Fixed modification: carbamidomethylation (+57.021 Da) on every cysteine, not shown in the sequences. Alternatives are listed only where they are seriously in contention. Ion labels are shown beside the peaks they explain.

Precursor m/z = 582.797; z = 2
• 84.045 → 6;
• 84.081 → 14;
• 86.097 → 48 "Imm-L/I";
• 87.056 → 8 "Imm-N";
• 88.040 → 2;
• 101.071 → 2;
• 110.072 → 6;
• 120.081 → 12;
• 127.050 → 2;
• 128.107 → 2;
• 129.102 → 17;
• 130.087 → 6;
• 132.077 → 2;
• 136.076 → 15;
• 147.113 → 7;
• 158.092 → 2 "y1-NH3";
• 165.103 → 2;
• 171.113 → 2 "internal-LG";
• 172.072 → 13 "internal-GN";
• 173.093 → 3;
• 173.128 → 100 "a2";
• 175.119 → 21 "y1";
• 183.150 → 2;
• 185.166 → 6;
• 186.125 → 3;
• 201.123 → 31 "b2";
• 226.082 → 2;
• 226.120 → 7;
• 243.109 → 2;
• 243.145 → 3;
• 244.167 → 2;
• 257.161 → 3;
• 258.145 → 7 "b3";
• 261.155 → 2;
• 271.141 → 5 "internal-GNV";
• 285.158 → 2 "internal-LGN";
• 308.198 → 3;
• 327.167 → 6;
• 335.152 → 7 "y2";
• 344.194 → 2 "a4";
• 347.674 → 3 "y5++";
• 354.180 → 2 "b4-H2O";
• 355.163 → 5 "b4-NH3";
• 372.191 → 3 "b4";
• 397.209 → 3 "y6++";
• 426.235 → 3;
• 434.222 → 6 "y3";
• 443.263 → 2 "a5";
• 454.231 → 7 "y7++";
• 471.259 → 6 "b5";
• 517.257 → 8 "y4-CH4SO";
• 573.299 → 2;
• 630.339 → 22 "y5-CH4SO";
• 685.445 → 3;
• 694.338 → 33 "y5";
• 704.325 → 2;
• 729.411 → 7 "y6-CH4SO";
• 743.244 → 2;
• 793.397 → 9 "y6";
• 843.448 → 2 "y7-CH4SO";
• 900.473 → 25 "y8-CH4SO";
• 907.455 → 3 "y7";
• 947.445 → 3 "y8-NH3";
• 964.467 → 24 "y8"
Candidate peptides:
- SLGNVIM[Oxidation]VCR (confidence 99%)
PTMs: oxidation on M7
Elemental formula: C47H85N15O15S2
Calculated mass: 1163.5791 Da
Explained intensity: 74%
Protein: Complement factor H (CFH, P08603)
Location: 58-67

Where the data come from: Organism: Homo sapiens. Label-free proteomics of cerebrospinal fluid from children with bacterial meningitis, viral meningitis and non-infected hospital controls. The aim is to find proteins that distinguish bacterial meningitis from the other groups as diagnostic biomarkers. Conditions of this sample: material: cerebrospinal fluid. Proteins were digested with trypsin. Spectrometer: Q Exactive. Fragment peaks have been charge-reduced to 1+ wherever their charge could be determined.